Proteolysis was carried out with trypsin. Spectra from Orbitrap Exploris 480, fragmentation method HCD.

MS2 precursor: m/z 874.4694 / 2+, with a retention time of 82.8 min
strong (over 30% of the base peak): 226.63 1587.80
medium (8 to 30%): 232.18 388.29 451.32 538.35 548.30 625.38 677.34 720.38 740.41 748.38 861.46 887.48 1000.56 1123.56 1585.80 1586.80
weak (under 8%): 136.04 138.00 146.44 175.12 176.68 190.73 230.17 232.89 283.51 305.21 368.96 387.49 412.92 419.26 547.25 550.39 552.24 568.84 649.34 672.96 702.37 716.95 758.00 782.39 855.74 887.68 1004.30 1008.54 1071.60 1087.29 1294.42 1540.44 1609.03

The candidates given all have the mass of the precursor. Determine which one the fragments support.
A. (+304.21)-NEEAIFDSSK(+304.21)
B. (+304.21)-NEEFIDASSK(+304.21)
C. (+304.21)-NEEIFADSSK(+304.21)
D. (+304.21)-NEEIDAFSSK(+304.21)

Answer: A

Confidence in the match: 0.99
Marked peaks:
- y1, 451.32
- y2, 538.35
- y3, 625.38
- y4, 740.41
- y5, 887.48
- y6, 1000.56
- y7, 1071.60
- b1, 419.26
- b2, 548.30
- b3, 677.34
- b4, 748.38
- b5, 861.46
- b7, 1123.56
- a3, 649.34
- a4, 720.38
- intact tag, 305.21